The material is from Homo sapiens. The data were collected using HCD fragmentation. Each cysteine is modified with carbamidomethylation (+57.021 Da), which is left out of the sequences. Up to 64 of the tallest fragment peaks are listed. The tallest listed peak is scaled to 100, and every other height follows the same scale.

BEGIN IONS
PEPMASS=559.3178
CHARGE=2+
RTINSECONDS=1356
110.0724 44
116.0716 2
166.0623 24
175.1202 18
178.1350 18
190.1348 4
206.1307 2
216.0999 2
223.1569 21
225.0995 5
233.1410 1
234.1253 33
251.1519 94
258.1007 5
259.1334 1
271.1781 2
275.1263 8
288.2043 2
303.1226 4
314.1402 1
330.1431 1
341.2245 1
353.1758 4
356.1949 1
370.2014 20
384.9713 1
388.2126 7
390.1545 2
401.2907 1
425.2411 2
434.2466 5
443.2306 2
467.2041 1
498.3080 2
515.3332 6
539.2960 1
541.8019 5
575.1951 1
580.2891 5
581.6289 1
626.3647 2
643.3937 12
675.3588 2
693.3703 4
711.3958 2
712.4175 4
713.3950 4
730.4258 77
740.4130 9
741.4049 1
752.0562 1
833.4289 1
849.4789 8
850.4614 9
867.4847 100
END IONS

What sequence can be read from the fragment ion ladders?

The precursor sits at m/z 559.3178 with charge 2+, so the neutral mass is 1116.621 Da.

Start at 19.018 (water plus a proton) and follow the y series from the C-terminus:
y1 175.1202: +156.1024 = R
y2 288.2043: +113.0841 = L/I
y3 401.2907: +113.0864 = L/I
y4 515.3332: +114.0425 = N
y5 643.3937: +128.0605 = Q
y6 730.4258: +87.0321 = S
y7 867.4847: +137.0589 = H
Remainder from the last y ion to MH+: 250.14 = possibly H + L/I

b ladder as read from the N-terminus, with a proton (1.007) as the base:
b2 251.1519: +250.1446 = possibly H + L/I
b3 388.2126: +137.0607 = H

The steps fix {250.1446}HSQNLLR, where a mass stands for residues that they leave open. Mass does not tell L from I, so L stands for either.

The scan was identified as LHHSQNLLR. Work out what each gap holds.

The gap of 250.1446 is LH, calculated 250.143.
Calculated mass 1116.615 Da; observed 1116.621 Da.

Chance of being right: 0.99
Labelled peaks:
867.48 → y7
251.15 → b2
730.43 → y6
110.07 → immonium H
223.16 → a2
370.20 → b3-H2O
175.12 → y1
643.39 → y5
850.46 → y7-NH3
275.13 → internal HH
849.48 → y7-H2O
388.21 → b3
515.33 → y4
225.10 → internal HS
434.25 → y7^2
712.42 → y6-H2O
713.40 → y6-NH3
288.20 → y2
216.10 → internal SQ
443.23 → internal SQNL
271.18 → y2-NH3
498.31 → y4-NH3
425.24 → y7-H2O^2
626.36 → y5-NH3
401.29 → y3
467.20 → internal HSQN
330.14 → internal SQN
233.14 → b2-H2O
356.19 → internal QNL